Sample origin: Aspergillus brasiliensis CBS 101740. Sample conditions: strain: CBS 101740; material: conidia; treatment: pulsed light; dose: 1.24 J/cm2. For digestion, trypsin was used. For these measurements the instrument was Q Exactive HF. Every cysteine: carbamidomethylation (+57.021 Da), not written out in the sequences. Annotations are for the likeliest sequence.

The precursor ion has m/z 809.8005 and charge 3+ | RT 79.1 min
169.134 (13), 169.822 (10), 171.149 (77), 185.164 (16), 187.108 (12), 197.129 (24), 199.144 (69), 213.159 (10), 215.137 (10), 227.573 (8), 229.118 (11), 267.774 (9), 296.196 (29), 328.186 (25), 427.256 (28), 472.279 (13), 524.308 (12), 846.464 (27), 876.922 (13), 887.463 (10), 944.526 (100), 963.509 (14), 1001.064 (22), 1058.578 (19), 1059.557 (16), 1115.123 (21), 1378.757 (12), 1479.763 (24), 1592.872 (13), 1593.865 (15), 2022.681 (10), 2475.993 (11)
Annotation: {"963.509": "y8", "1479.763": "y13", "1592.872": "y14", "846.464": "y15^2", "944.526": "y17^2", "1001.064": "y18^2", "1058.578": "y19^2", "1115.123": "y20^2", "199.144": "b2", "427.256": "b4", "171.149": "a2", "169.134": "internal-PV-28", "185.164": "internal-VL-28", "197.129": "internal-PV", "213.159": "internal-VL", "215.137": "internal-IT", "229.118": "internal-LD", "296.196": "internal-PVV", "328.186": "internal-VLD", "1593.865": "y14+i"}
Leading candidate: VVLDLPVVITTASRPETIQFTK
Probability correct: 90%
Theoretical neutral mass: 2426.3785 Da
Explained intensity: 81%
Bonds covered: 8 of 21
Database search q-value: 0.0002